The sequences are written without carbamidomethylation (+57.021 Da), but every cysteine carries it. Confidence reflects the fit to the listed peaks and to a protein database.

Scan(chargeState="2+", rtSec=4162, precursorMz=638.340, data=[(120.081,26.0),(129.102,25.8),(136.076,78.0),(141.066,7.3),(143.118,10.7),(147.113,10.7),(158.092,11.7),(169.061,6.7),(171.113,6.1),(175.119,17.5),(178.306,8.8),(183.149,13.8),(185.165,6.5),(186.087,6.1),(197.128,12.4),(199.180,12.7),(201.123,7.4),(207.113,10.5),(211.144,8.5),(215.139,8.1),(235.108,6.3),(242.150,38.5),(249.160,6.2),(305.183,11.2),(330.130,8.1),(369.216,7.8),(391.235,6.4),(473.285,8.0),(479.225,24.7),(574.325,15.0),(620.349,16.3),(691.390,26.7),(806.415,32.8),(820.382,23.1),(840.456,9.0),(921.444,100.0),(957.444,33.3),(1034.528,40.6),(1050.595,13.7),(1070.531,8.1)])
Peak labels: 120.081 immonium F | 143.118 GL-CO internal | 158.092 y1-NH3 | 171.113 GL internal | 175.119 y1 | 242.150 b3 | 473.285 y4 | 620.349 y5 | 691.390 y6 | 806.415 y7 | 921.444 y8 | 1034.528 y9
Candidate sequences:
* AGLIDDAFNLAR, probability 98%
Modifications: none | Formula: C56H90N16O18 | Theoretical neutral mass: 1274.6619 Da | Intensity explained: 46% | Neutral mass: 1274.665 Da | Stretches of unproven order: A1-L3, N9-A11

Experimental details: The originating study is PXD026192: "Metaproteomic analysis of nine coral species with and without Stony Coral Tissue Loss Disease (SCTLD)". Experimental condition: organism: Diploria labyrinthiformis; material: coral nubbin (tissue with skeleton). Protein cleavage by trypsin. Acquisition instrument: Orbitrap Fusion Lumos.